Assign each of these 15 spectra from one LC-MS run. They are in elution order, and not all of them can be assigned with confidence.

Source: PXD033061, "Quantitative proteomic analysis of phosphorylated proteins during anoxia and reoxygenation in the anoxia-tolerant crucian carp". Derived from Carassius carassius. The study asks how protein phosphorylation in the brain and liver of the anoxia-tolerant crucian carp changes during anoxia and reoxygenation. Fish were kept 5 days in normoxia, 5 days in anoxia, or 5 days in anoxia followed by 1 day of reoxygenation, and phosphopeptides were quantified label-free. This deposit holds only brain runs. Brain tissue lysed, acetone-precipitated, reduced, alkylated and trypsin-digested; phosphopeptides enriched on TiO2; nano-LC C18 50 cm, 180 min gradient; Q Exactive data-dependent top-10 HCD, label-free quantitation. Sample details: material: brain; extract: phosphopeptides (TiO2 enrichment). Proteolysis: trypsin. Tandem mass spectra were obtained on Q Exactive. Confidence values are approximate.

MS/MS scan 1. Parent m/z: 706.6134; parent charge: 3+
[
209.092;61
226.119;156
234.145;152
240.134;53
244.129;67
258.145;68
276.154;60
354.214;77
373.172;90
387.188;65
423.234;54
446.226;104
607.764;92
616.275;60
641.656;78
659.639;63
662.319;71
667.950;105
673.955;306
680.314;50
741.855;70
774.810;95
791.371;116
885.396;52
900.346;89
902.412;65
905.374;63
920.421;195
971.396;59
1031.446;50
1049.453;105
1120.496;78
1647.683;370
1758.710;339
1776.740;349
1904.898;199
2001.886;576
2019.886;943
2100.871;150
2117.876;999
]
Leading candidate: DKEVS[Phospho]DDEAEEEEKEEK [99%]
Modified residues: phosphorylation on S5
Chemical formula: C81H129N20O44P
Precursor mass error: -1.2 ppm
Matched intensity: 36%
Precursor neutral mass: 2116.818 Da
Peak assignments:
226.119: b2-H2O
244.129: b2
258.145: y2-H2O
276.154: y2
373.172: b3
387.188: y3-H2O
616.275: y10-H2O²⁺
673.955: p-H3PO4³⁺
774.810: y13-H3PO4²⁺
791.371: y6
900.346: b8-H3PO4
902.412: y7-H2O
920.421: y7
971.396: b9-H3PO4
1031.446: y8-H2O
1049.453: y8
1120.496: y9
1647.683: y14-H3PO4
1776.740: y15-H3PO4

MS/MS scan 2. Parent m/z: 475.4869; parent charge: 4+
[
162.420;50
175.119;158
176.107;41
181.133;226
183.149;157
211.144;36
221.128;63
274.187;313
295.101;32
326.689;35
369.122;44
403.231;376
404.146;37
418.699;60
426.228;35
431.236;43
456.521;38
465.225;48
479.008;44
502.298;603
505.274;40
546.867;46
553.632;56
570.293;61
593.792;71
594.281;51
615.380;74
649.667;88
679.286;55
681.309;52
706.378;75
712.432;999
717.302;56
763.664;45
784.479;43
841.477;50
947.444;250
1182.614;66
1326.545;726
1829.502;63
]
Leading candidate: AAFTKDES[Phospho]KEPIVEVR [60%]; AAFT[Phospho]KDESKEPIVEVR [25%]
Same sequence; the site is what is uncertain.
Precursor neutral mass: 1897.918 Da
Peak assignments for the first candidate:
175.119: y1
183.149: PI-CO internal
211.144: PI internal
274.187: y2
403.231: y3
502.298: y4
593.792: b11-H3PO4²⁺
615.380: y5
712.432: y6
841.477: y7

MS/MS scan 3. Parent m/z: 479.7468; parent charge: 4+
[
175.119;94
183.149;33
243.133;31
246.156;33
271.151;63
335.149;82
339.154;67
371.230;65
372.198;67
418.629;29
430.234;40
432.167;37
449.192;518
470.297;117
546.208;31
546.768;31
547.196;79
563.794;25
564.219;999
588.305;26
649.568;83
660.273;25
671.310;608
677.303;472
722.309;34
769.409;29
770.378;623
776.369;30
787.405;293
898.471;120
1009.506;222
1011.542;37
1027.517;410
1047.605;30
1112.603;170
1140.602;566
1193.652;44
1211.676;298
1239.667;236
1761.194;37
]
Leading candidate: NRTPSDVKELVLDNC[Carbamidomethyl]R [99%]
Modified residues: carbamidomethylation on C15
Chemical formula: C78H134N26O28S
Precursor mass error: -0.0 ppm
Matched intensity: 88%
Precursor neutral mass: 1914.958 Da
Peak assignments:
175.119: y1
243.133: EL internal
271.151: b2
335.149: y2
339.154: y5²⁺
371.230: KEL internal
372.198: b3
432.167: y3-NH3
449.192: y3
470.297: VKEL internal
546.208: y4-H2O
547.196: y4-NH3
564.219: y4
660.273: y5-NH3
671.310: b6
677.303: y5
770.378: b7
776.369: y6
898.471: b8
1009.506: b9-H2O
1027.517: b9
1112.603: a10
1140.602: b10
1211.676: a11
1239.667: b11

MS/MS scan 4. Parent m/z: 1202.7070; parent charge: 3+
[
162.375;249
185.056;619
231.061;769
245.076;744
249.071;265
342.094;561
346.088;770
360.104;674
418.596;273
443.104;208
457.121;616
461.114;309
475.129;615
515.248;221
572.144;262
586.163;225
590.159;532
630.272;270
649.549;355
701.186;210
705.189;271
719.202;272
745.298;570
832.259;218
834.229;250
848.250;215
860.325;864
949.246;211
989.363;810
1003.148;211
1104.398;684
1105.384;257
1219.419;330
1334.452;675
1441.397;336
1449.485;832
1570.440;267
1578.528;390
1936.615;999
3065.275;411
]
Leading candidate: KAEADDDDEDDDDEEDDVEEDEDDDEDDDDD [90%]
Modified residues: none
Chemical formula: C133H184N32O86
Precursor mass error: -0.5 ppm
Matched intensity: 63%
Precursor neutral mass: 3605.099 Da
Peak assignments:
231.061: y2-H2O
245.076: DE internal
249.071: y2
342.094: DDE-H2O internal
346.088: y3-H2O
360.104: DDE internal
461.114: y4-H2O
475.129: DDDE internal
515.248: b5
630.272: b6
705.189: y6-H2O
745.298: b7
860.325: b8
989.363: b9
1104.398: b10
1219.419: b11
1334.452: b12
1441.397: y12
1449.485: b13
1570.440: y13
1578.528: b14

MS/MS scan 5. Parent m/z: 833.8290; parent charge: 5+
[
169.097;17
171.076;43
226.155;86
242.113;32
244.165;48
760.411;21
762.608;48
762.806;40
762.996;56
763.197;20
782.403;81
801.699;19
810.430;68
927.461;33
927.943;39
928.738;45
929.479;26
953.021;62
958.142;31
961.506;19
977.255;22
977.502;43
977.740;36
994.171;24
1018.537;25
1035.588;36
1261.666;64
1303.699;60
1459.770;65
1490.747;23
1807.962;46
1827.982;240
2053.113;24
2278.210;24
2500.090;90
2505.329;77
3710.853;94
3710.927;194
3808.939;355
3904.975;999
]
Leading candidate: STAPPPPS[Phospho]PEPKPPVTPEPEPKPAVTPTPEPKPAATPEPK [55%]; S[Phospho]TAPPPPSPEPKPPVTPEPEPKPAVTPTPEPKPAATPEPK [15%]; ST[Phospho]APPPPSPEPKPPVTPEPEPKPAVTPTPEPKPAATPEPK [10%]; STAPPPPSPEPKPPVT[Phospho]PEPEPKPAVTPTPEPKPAATPEPK [10%]
Same sequence; the site is what is uncertain.
Precursor neutral mass: 4164.109 Da
Peak assignments for the first candidate:
169.097: AP internal
171.076: b2-H2O
226.155: y2-H2O
242.113: b3-H2O
244.165: y2
760.411: y22³⁺
810.430: y8
1018.537: y10-NH3
1035.588: y10
1261.666: y12
1303.699: y25²⁺
1459.770: y14
1827.982: y18
2053.113: y20
2505.329: y24
3710.927: y36-H3PO4
3808.939: y36
3904.975: b38-NH3

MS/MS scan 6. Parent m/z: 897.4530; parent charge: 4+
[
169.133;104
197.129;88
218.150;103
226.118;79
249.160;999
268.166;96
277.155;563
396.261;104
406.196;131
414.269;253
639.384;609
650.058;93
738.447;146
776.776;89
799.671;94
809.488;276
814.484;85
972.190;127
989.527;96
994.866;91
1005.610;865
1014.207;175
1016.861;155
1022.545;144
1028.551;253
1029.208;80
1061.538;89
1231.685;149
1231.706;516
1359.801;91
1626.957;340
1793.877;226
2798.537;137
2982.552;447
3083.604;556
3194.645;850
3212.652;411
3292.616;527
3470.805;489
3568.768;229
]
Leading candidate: YLETS[Phospho]DDDQIDTEKVKPVAKPEPVAVPQPVAK [45%]; YLETSDDDQIDT[Phospho]EKVKPVAKPEPVAVPQPVAK [30%]; YLET[Phospho]SDDDQIDTEKVKPVAKPEPVAVPQPVAK [15%]
Same sequence; the site is what is uncertain.
Precursor neutral mass: 3585.783 Da
Peak assignments for the first candidate:
169.133: PV-CO internal
197.129: PV internal
218.150: y2
226.118: PQ internal
249.160: a2
268.166: PVA internal
277.155: b2
396.261: y4-H2O
406.196: b3
414.269: y4
639.384: y6
738.447: y7
809.488: y8
1005.610: y10
1231.706: y12
1359.801: y13
1626.957: y16
2798.537: y26
3083.604: y29-H3PO4
3212.652: y30-H3PO4
3292.616: y30-H2O

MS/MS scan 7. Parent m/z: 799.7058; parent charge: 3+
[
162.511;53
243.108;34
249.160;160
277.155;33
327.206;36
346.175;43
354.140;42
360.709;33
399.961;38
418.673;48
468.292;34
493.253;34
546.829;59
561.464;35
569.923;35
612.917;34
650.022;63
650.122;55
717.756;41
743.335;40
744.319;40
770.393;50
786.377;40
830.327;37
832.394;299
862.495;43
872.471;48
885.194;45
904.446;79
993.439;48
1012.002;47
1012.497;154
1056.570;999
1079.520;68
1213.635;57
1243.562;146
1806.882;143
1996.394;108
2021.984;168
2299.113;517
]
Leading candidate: YLS[Phospho]FSSEKDGFPSGEQSPVKK [70%]; YLSFSS[Phospho]EKDGFPSGEQSPVKK [10%]; YLSFS[Phospho]SEKDGFPSGEQSPVKK [10%]
Same sequence; the site is what is uncertain.
Precursor neutral mass: 2396.096 Da
Peak assignments for the first candidate:
249.160: a2
277.155: b2
346.175: b3-H3PO4
493.253: b4-H3PO4
872.471: y8
1012.002: y19-H3PO4²⁺
1056.570: y10
1243.562: b11-H3PO4
1806.882: y17

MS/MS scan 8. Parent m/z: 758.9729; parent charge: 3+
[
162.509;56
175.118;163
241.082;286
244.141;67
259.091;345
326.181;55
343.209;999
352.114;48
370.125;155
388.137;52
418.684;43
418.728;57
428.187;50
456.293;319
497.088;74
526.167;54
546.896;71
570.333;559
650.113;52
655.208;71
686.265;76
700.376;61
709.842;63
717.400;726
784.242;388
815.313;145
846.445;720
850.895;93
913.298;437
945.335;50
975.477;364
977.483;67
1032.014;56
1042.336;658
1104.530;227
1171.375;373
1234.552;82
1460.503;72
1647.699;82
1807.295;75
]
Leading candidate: RSS[Phospho]DEEEEEEEEFNLPAR [70%]; RS[Phospho]SDEEEEEEEEFNLPAR [25%]
Same sequence; the site is what is uncertain.
Precursor neutral mass: 2273.897 Da
Peak assignments for the first candidate:
175.118: y1
241.082: EE-H2O internal
244.141: b2
259.091: EE internal
326.181: y3-NH3
343.209: y3
370.125: EEE-H2O internal
388.137: EEE internal
428.187: b4-H3PO4
456.293: y4
526.167: b4
570.333: y5
655.208: b5
686.265: b6-H3PO4
700.376: y6-NH3
717.400: y6
784.242: b6
815.313: b7-H3PO4
846.445: y7
913.298: b7
975.477: y8
1042.336: b8
1104.530: y9
1171.375: b9

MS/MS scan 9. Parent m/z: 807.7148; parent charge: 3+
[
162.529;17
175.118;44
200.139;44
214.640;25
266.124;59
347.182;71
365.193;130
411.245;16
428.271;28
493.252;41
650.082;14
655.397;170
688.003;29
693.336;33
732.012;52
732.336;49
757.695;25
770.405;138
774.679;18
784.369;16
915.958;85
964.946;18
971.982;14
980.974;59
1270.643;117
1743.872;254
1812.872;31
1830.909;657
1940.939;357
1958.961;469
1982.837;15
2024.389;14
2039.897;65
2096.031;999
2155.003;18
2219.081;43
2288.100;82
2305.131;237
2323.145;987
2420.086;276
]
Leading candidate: NLHQSGFS[Phospho]LSGSQIDDNIPRR [50%]; NLHQSGFSLS[Phospho]GSQIDDNIPRR [35%]
Same sequence; the site is what is uncertain.
Precursor neutral mass: 2420.123 Da
Peak assignments for the first candidate:
175.118: y1
200.139: a2
214.640: y3²⁺
266.124: HQ internal
347.182: b3-H2O
365.193: b3
411.245: y3-NH3
428.271: y3
493.252: b4
655.397: y5
770.405: y14-H3PO4²⁺
784.369: b7
915.958: y17-H3PO4²⁺
964.946: y17²⁺
1270.643: y11
1743.872: y16-H3PO4
1830.909: y17-H3PO4
1958.961: y18-H3PO4
2039.897: y18-NH3
2096.031: y19-H3PO4

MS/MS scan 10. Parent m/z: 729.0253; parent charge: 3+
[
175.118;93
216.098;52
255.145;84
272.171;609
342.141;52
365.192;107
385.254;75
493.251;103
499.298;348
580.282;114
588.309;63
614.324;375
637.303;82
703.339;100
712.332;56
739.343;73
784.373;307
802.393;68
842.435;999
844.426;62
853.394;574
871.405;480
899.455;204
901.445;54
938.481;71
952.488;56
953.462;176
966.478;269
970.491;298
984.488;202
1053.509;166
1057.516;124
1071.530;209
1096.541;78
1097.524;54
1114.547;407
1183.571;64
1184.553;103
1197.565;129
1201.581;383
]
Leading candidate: NLHQSGFSLSGSQIDDNIPR [99%]
Modified residues: none
Chemical formula: C92H145N29O33
Precursor mass error: -0.9 ppm
Matched intensity: 87%
Precursor neutral mass: 2184.054 Da
Peak assignments:
175.118: y1
216.098: QS internal
255.145: y2-NH3
272.171: y2
365.192: b3
385.254: y3
493.251: b4
499.298: y4
580.282: b5
614.324: y5
637.303: b6
784.373: b7
842.435: y7
853.394: b8-H2O
871.405: b8
952.488: y8-H2O
953.462: y8-NH3
966.478: b9-H2O
970.491: y8
984.488: b9
1053.509: b10-H2O
1057.516: y9
1096.541: y10-H2O
1097.524: y10-NH3
1114.547: y10
1183.571: y11-H2O
1184.553: y11-NH3
1197.565: b12-H2O
1201.581: y11

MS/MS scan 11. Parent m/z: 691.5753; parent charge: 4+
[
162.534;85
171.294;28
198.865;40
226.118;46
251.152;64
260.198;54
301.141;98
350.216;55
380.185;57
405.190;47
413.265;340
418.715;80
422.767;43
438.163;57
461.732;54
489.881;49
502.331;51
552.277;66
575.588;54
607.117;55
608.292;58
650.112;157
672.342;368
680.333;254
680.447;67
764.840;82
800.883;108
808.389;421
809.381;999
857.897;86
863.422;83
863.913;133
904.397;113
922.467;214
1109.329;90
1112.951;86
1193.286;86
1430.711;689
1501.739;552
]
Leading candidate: IHVSDQELQNASAS[Phospho]VDDSRLEELK [45%]; IHVSDQELQNASASVDDS[Phospho]RLEELK [40%]
Same sequence; the site is what is uncertain.
Precursor neutral mass: 2762.272 Da
Peak assignments for the first candidate:
251.152: b2
260.198: y2
350.216: b3
405.190: b7²⁺
461.732: b8²⁺
552.277: b5
672.342: y12-H3PO4²⁺
680.333: b6
764.840: y13²⁺
808.389: y15-H3PO4²⁺
809.381: b7
922.467: b8
1430.711: y13-H3PO4
1501.739: y14-H3PO4

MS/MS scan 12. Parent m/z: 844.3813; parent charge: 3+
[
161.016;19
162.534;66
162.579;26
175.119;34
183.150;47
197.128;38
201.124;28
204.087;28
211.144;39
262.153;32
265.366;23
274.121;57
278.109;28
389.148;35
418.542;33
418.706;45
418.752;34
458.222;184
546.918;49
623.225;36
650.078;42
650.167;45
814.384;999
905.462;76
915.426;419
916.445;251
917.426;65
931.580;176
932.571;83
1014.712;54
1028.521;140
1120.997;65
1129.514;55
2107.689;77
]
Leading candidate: LC[Carbamidomethyl]DFGSASHVADNEITPY[Phospho]LVSR [90%]
Modified residues: carbamidomethylation on C2 and phosphorylation on Y18
Chemical formula: C106H164N29O39PS
Precursor mass error: +0.8 ppm
Matched intensity: 61%
Precursor neutral mass: 2530.122 Da
Peak assignments:
175.119: y1
262.153: y2
274.121: b2
389.148: b3
458.222: y7²⁺
814.384: y6
915.426: y7
917.426: y16-H2O²⁺
1028.521: y8
1120.997: y20-NH3²⁺
1129.514: y20²⁺

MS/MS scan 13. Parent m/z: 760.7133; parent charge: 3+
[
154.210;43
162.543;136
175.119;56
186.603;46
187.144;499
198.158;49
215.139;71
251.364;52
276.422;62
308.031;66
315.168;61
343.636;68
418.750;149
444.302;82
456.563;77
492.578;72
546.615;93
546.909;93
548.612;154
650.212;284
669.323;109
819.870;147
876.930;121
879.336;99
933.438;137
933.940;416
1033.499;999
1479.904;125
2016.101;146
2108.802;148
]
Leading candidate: TLSLNLWDTAGQEEYDRLR [45%]; TISLNLWDTAGQEEYDRLR [45%]
I/L variants: identical fragment masses.
Precursor neutral mass: 2279.118 Da
Peak assignments for the first candidate:
175.119: y1
187.144: a2
215.139: b2
315.168: SLN internal
444.302: y3
669.323: y11²⁺
819.870: y13²⁺
933.438: y15²⁺
1033.499: y17²⁺

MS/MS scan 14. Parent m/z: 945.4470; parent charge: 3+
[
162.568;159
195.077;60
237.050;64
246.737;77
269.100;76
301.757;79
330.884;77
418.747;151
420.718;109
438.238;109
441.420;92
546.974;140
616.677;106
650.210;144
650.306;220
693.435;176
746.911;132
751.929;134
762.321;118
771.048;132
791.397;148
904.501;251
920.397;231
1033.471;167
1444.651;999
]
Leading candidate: RGIS[Phospho]ALLLNQEDPEGQLSAEEEEAR [90%]
Modified residues: phosphorylation on S4
Chemical formula: C114H189N34O48P
Precursor mass error: +2.1 ppm
Matched intensity: 47%
Precursor neutral mass: 2833.319 Da
Peak assignments:
693.435: b7-H3PO4
762.321: y6
904.501: b8
920.397: y8
1033.471: y9
1444.651: y13

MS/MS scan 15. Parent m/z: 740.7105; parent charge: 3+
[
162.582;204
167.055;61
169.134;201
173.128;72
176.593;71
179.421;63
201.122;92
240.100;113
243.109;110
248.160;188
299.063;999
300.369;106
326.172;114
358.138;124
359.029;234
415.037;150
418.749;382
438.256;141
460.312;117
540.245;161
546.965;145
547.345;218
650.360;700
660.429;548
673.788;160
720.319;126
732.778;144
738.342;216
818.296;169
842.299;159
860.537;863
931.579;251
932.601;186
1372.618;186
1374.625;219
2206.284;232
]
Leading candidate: NQDLS[Phospho]PTPVEQASILSLVTK [85%]; NQDLSPT[Phospho]PVEQASILSLVTK [10%]
Same sequence; the site is what is uncertain.
Modified residues: phosphorylation on S5
Chemical formula: C93H159N24O36P
Precursor mass error: +0.5 ppm
Matched intensity: 37%
Precursor neutral mass: 2219.110 Da
Peak assignments for the first candidate:
243.109: b2
248.160: y2
326.172: PVE internal
358.138: b3
460.312: y4
540.245: b5-H3PO4
547.345: y5
660.429: y6
738.342: b7-H3PO4
818.296: b7-H2O
860.537: y8
931.579: y9